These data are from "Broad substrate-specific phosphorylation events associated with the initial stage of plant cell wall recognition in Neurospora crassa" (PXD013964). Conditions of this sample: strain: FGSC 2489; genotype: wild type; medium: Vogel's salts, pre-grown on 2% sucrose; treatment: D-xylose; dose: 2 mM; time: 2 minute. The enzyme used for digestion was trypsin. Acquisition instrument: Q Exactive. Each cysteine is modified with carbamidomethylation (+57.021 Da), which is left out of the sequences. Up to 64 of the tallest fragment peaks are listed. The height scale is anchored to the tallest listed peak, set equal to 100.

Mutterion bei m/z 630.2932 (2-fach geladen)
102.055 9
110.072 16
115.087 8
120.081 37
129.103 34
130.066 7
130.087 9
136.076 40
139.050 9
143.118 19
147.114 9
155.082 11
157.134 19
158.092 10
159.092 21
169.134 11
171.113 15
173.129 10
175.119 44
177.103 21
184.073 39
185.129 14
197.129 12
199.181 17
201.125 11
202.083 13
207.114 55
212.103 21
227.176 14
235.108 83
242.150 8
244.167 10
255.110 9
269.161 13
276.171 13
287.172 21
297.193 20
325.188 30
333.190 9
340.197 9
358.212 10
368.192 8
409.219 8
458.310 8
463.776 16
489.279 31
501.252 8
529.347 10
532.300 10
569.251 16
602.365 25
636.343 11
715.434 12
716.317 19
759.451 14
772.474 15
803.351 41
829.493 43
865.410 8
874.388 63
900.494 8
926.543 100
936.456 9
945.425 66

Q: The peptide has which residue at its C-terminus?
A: The residue is arginine (R).

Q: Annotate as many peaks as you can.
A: imm. F (120.08); y1-NH3 (158.09); y1 (175.12); b3-H2O (184.07); b3 (202.08); GLA internal (242.15); b5-H2O (368.19); y3 (409.22); y4 (569.25); y5 (716.32); y6 (803.35); y7 (874.39); y8 (945.43)

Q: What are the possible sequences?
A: GSGLAASFCSFR (very high, 99%)

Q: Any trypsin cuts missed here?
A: None were missed.